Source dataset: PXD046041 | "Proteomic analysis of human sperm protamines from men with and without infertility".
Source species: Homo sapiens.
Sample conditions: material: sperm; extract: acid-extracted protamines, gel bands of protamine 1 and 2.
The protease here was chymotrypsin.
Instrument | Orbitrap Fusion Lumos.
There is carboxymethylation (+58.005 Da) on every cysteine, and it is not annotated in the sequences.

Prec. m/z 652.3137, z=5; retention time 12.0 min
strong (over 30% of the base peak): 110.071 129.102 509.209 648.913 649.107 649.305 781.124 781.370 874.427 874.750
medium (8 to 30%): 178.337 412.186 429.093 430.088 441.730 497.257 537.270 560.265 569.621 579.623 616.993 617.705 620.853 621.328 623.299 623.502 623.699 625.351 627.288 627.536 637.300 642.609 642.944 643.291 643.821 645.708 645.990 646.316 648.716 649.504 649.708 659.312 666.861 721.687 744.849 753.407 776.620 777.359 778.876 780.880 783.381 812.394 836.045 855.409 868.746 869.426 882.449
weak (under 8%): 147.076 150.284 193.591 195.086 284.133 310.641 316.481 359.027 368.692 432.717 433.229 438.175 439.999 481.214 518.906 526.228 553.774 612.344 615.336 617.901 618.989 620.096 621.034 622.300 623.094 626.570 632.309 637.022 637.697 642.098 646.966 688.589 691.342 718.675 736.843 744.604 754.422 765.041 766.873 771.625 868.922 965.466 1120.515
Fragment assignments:
y1 +Q 147.076
y2 +H 284.133
y4 +GR 497.257
y5 +K 625.351
y6 +Q 753.407
y7 +E 882.449
y7^2 441.730
y9^2 +SH 553.774
y11^2 +LL 666.861
y18^3 721.687
y20^3 +GQ 783.381
y21^3 +S 812.394
y22^3 +E 855.409
y23^3 +G 874.427
b2 +HG 195.086
b4 +EN 438.175
b5 +A 509.209
b6 +K 637.300
b8^2 +GE 412.186
b15^2 777.359
b18^3 +EQD 642.609
y6-NH3^2 368.692
b6-NH3^2 310.641
a5 481.214
precursor-H2O^5 648.716
precursor-NH3^5 648.913
immonium H 110.071
b18^3+i 642.944
Match: HGENAKGESGQSTNREQDLLSHEQKGRHQ
Match probability: 99%
Not ruled out: nothing close
Chemical formula: C130H209N49O50
Theoretical neutral mass: 3256.5318 Da
Error: +0.1 ppm
Intensity explained: 34%
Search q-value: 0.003
Observed mass: 3256.532 Da
Specificity: one end was not made by the enzyme